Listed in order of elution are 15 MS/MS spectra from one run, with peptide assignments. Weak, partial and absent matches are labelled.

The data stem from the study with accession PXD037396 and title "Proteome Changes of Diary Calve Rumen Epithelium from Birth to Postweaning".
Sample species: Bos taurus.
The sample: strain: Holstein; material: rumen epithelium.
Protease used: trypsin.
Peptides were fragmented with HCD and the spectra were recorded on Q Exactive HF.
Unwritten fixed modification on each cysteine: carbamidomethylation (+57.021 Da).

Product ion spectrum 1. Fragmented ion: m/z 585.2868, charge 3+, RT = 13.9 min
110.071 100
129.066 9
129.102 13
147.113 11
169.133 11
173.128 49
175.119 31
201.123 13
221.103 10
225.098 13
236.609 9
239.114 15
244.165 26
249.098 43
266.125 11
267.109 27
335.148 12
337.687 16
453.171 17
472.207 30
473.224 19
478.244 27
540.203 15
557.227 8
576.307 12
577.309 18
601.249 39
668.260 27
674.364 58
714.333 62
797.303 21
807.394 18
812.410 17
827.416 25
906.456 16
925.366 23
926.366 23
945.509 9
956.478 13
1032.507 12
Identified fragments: 110.071 (immonium H), 175.119 (y1), 201.123 (a2), 335.148 (y2), 472.207 (b4), 601.249 (y4), 714.333 (y5), 812.410 (b8)
Proposed peptide: EVQDAVLGQ(deam)PIHECR as its M+2 isotope
Confidence: 20%
Other contenders: EVQDAVLGQPIHECR as its M+3 isotope (prob. 15%); EVQ(deam)DAVLGQPIHECR as its M+2 isotope (prob. 10%)

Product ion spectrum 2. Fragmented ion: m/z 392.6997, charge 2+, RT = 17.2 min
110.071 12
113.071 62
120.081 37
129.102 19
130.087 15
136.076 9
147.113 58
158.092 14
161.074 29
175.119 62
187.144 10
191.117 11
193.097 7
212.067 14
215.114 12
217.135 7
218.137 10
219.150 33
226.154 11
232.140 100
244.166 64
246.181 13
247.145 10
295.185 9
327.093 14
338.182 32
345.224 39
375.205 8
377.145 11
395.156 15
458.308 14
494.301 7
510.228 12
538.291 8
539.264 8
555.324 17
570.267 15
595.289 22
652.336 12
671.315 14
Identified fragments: 158.092 (y1-NH3), 175.119 (y1), 212.067 (b2-H2O), 215.114 (y2-NH3), 232.140 (y2), 327.093 (b3), 345.224 (y3), 458.308 (y4), 555.324 (y5), 652.336 (y6-NH3)
Proposed peptide: DNN(-nh3)LLGR
Confidence: 75%

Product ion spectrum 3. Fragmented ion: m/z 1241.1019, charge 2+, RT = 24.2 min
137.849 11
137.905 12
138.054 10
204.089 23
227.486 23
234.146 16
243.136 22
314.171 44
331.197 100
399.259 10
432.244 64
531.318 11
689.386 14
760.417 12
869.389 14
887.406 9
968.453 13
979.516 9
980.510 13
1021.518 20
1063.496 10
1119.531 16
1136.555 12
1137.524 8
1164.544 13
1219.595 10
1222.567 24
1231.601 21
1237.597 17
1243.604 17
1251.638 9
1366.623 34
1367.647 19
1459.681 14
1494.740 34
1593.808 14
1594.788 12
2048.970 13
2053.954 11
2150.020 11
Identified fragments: 234.146 (y2), 243.136 (b2), 314.171 (b3), 331.197 (y3), 432.244 (y4), 531.318 (y5), 689.386 (y7), 760.417 (y8), 869.389 (b8-H2O), 887.406 (b8), 968.453 (b9-H2O), 1021.518 (y11), 1119.531 (y22^2), 1136.555 (y12), 1219.595 (y13-H2O), 1231.601 (precursor-H2O^2), 1237.597 (y13), 1243.604 (b11), 1366.623 (y14), 1459.681 (b13), 1494.740 (y15), 1593.808 (y16), 2048.970 (b20), 2053.954 (y20), 2150.020 (b21)
Proposed peptide: LEAIEDDTVKETDSSSASAVTPSK as its M+1 isotope
Confidence: 99%
Chemical formula: C102H170N26O45
Protein: Ubiquitin carboxyl-terminal hydrolase 14 (USP14, Q0IIF7)

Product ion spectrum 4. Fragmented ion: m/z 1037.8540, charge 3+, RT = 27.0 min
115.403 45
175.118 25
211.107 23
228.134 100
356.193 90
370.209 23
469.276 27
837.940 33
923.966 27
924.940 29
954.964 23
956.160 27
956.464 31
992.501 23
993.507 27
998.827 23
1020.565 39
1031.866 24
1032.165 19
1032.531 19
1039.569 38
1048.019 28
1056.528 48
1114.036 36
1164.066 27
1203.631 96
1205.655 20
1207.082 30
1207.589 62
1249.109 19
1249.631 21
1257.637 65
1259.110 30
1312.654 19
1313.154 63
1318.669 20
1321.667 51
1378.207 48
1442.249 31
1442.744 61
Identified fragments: 175.118 (y1), 211.107 (b2-NH3), 228.134 (b2), 356.193 (b3), 370.209 (QQL internal), 469.276 (b4), 837.940 (y14^2), 923.966 (y16^2), 956.464 (y8-H2O), 992.501 (y17^2), 1048.019 (y18-NH3^2), 1056.528 (y18^2), 1114.036 (y19^2), 1203.631 (y10), 1207.082 (y21^2), 1207.589 (y21^2+i), 1249.109 (y22-NH3^2), 1312.654 (y23-H2O^2), 1313.154 (y23-H2O^2+i), 1318.669 (y11), 1321.667 (b12), 1378.207 (y24^2)
Proposed peptide: VQQLQTSVDQHGDSLRN(deam)TKNEISELNR as its M+1 isotope
Confidence: 55%
Other contenders: VQQLQTSVDQHGDSLRNTKN(deam)EISELNR as its M+1 isotope (prob. 20%); VQQLQTSVDQHGDSLRNTKNEISELN(deam)R as its M+1 isotope (prob. 15%)
Protein: KRT4 protein (KRT4, A4IFP2)

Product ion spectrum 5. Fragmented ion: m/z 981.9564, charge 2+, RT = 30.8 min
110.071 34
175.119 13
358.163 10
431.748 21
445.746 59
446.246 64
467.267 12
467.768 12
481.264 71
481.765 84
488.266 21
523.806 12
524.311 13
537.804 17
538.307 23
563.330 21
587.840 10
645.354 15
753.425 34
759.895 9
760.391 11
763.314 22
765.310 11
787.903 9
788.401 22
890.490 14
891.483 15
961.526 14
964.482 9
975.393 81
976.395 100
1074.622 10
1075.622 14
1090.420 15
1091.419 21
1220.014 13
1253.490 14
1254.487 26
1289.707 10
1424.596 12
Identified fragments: 175.119 (y1), 488.266 (y6)
Proposed peptide: MARAGSSSGDAAAGERAGGAGR
Confidence: 35%

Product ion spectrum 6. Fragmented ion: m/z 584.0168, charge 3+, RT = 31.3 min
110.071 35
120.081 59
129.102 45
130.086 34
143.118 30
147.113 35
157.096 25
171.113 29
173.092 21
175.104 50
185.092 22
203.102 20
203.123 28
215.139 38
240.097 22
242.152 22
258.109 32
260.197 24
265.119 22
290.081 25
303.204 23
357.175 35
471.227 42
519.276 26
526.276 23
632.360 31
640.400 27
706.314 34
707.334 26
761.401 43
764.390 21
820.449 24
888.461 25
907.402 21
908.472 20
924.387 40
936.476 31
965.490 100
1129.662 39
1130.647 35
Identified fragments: 110.071 (immonium H), 120.081 (immonium F), 129.102 (y1-H2O), 130.086 (y1-NH3), 143.118 (a2), 147.113 (y1), 171.113 (b2), 242.152 (b3), 820.449 (y6), 1129.662 (y9)
Proposed peptide: AVALHKPVLCLFRPK as its M+1 isotope
Confidence: 80%

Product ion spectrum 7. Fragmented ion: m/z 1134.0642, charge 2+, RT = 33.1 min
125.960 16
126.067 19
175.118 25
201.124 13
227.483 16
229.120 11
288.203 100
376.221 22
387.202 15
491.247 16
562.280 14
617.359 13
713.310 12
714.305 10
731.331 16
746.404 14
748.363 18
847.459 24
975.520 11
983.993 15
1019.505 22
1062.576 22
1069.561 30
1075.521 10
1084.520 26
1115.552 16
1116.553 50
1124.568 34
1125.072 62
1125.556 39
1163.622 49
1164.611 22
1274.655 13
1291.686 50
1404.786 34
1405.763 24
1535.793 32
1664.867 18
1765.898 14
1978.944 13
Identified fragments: 175.118 (y1), 201.124 (a2), 229.120 (b2), 288.203 (y2), 617.359 (y5), 713.310 (b7-H2O), 714.305 (b7-NH3), 731.331 (b7), 746.404 (y6), 847.459 (y7), 983.993 (y17^2), 1019.505 (y18^2), 1062.576 (y9), 1124.568 (precursor-H2O^2), 1125.072 (precursor-NH3^2), 1163.622 (y10), 1274.655 (y11-NH3), 1291.686 (y11), 1404.786 (y12), 1535.793 (y13), 1664.867 (y14), 1765.898 (y15), 1978.944 (b18)
Proposed peptide: EVASNTEMIQTSKTEITDLR as its M+1 isotope
Confidence: 99%
Chemical formula: C93H160N26O37S
Protein: KRT15 protein (KRT15, Q17QL7)

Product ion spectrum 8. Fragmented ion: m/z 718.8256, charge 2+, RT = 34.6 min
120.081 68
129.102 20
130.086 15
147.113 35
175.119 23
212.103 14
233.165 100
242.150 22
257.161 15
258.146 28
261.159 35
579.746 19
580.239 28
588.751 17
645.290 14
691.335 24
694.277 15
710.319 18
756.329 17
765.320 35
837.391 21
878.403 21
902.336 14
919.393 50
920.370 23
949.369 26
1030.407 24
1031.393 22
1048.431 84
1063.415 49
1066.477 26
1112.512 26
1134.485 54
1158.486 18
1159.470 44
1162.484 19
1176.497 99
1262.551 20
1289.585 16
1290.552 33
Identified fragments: 120.081 (immonium F), 129.102 (y1-H2O), 130.086 (y1-NH3), 147.113 (y1), 233.165 (a2), 242.150 (LQ internal), 257.161 (y2-H2O), 258.146 (y2-NH3), 261.159 (b2), 579.746 (y9-H2O^2), 580.239 (y9-NH3^2), 588.751 (y9^2), 645.290 (y10^2), 710.319 (precursor-NH3^2), 756.329 (y6), 919.393 (y7), 949.369 (b7), 1048.431 (y8), 1063.415 (b8), 1134.485 (a9), 1158.486 (y9-H2O), 1159.470 (y9-NH3), 1162.484 (b9), 1176.497 (y9), 1262.551 (a10), 1289.585 (y10), 1290.552 (b10)
Proposed peptide: FLQEYMDNVQK plus a sodium ion in place of a proton (+21.982 Da), site not determined
Confidence: 90%

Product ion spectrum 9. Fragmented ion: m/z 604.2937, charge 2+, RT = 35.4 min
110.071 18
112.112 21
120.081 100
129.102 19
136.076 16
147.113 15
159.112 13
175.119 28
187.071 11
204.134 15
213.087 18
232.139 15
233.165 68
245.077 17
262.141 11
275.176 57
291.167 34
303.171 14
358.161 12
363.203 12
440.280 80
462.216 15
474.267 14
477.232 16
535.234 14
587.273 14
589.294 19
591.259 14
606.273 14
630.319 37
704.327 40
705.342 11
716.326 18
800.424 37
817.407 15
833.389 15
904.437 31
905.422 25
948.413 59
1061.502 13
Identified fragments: 129.102 (y1-H2O), 136.076 (immonium Y), 147.113 (y1), 262.141 (y2), 275.176 (a2), 303.171 (b2), 535.234 (y5), 606.273 (y6), 705.342 (y7), 905.422 (y9)
Proposed peptide: (+26)-YLAEVATGDDK
Confidence: 70%

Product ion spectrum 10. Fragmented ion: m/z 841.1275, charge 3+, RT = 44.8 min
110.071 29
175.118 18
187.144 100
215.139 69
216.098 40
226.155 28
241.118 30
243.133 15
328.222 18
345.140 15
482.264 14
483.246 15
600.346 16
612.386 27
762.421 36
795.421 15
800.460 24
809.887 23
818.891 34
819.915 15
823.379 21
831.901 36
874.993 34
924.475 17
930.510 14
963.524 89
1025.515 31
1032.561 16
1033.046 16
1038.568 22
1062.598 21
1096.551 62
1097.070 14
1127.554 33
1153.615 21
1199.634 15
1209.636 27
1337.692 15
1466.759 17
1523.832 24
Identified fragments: 110.071 (immonium H), 175.118 (y1), 187.144 (a2), 215.139 (b2), 226.155 (PK internal), 243.133 (LE internal), 328.222 (b3), 482.264 (y8^2), 600.346 (y5), 762.421 (y13^2), 800.460 (y7), 874.993 (y15^2), 930.510 (y16-H2O^2), 963.524 (y8), 1032.561 (y17^2), 1062.598 (y9), 1097.070 (y18^2), 1153.615 (y19^2), 1523.832 (y13)
Proposed peptide: TILEWEPKPINHVYTVQISPR as its M+1 isotope
Confidence: 99%
Chemical formula: C117H182N30O32
Protein: Tissue factor (F3, P30931)

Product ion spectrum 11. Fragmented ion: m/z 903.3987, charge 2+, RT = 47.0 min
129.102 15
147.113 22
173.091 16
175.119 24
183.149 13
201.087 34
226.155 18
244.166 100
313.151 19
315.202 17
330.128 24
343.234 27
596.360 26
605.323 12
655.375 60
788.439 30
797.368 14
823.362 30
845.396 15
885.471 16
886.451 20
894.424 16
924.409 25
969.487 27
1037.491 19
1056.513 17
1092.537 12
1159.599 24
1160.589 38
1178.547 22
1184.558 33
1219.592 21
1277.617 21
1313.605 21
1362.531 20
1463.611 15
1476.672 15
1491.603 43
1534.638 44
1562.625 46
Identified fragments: 129.102 (y1-H2O), 147.113 (y1), 173.091 (a2), 201.087 (b2), 226.155 (y2-H2O), 244.166 (y2), 315.202 (y3), 330.128 (b3), 823.362 (y7), 924.409 (y8), 1037.491 (y9), 1184.558 (y10), 1313.605 (y11), 1476.672 (y12), 1491.603 (b12), 1534.638 (a13), 1562.625 (b13)
Proposed peptide: AEEYEFLTPMEEAPK + a sodium ion in place of a proton (+21.982 Da) (site open)
Confidence: 90%

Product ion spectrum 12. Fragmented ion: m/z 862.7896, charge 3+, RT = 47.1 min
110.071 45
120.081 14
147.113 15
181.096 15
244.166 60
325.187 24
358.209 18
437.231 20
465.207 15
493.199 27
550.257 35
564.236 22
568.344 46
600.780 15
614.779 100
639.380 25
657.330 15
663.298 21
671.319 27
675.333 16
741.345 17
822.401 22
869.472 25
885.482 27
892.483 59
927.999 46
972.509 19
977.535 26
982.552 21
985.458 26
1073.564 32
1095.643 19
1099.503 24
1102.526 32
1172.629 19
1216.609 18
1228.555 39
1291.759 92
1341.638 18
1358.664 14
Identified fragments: 110.071 (immonium H), 120.081 (immonium F), 147.113 (y1), 657.330 (y5-H2O), 675.333 (y5), 885.482 (y7), 972.509 (y8), 1073.564 (y9), 1102.526 (b10), 1172.629 (y10)
Proposed peptide: ILSHGVTSFCPTLVTSPLEVYHK as its M+1 isotope
Confidence: 90%
Chemical formula: C118H185N29O34S
Protein: N-acetylglucosamine-6-phosphate deacetylase (AMDHD2, A7MBC0)

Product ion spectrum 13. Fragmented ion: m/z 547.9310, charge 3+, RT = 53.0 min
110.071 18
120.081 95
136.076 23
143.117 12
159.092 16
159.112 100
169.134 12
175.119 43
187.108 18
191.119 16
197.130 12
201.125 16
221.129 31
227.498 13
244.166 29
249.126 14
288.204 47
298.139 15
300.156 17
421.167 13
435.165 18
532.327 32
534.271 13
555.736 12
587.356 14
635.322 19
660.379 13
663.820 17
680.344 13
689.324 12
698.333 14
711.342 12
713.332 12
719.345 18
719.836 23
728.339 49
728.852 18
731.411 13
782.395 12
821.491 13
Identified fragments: 120.081 (immonium F), 159.112 (a2), 175.119 (y1), 187.108 (b2), 288.204 (y2), 298.139 (b3-H2O), 300.156 (EVA internal), 532.327 (y4), 660.379 (y5), 663.820 (y11^2), 719.345 (y12-H2O^2), 719.836 (y12-NH3^2), 728.339 (y12^2)
Proposed peptide: SVEEVASEIQPFLR and a calcium ion in place of two protons (+37.947 Da), position not fixed by the fragments
Confidence: 40%

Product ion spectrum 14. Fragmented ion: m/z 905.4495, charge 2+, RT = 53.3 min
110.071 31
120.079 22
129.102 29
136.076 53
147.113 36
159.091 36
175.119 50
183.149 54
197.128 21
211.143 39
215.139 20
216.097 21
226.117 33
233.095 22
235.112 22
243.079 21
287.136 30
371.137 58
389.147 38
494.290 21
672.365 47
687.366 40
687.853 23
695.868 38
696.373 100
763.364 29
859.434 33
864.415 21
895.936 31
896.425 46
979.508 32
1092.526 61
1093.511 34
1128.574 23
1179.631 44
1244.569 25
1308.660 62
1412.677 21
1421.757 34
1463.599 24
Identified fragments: 129.102 (y1-H2O), 136.076 (immonium Y), 147.113 (y1), 233.095 (a2), 243.079 (b2-H2O), 371.137 (b3-H2O), 389.147 (b3), 494.290 (y4), 979.508 (y8), 1179.631 (y10), 1308.660 (y11), 1421.757 (y12)
Proposed peptide: EMQIESLNEELAYLK
Confidence: 90%
Chemical formula: C79H128N18O28S
Precursor error: -1.2 ppm
Peptide ends: one end was not made by the enzyme

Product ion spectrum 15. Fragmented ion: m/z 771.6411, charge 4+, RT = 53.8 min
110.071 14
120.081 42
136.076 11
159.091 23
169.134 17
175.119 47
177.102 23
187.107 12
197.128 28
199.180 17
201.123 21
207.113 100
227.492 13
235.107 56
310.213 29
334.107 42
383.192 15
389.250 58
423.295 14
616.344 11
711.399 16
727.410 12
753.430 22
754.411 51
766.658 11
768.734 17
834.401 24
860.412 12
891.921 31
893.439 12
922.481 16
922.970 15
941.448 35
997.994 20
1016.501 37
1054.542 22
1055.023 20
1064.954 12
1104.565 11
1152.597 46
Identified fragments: 110.071 (immonium H), 120.081 (immonium F), 169.134 (VP-CO internal), 175.119 (y1), 197.128 (VP internal), 201.123 (IS internal), 207.113 (a2), 235.107 (b2), 310.213 (PVL internal), 334.107 (SMD internal), 423.295 (PVLI internal), 616.344 (y5), 768.734 (y21^3), 834.401 (y15^2), 860.412 (y7), 891.921 (y16^2), 941.448 (y17^2), 997.994 (y18^2), 1016.501 (y9), 1054.542 (y19^2), 1152.597 (y21^2)
Proposed peptide: SFISMDVPVLIVN(deam)GKDDVHGVEDELAQR
Confidence: 90%
Chemical formula: C134H215N35O46S
Precursor error: +2.3 ppm
Protein: Adducin 3 (ADD3, A0A3Q1NDE1)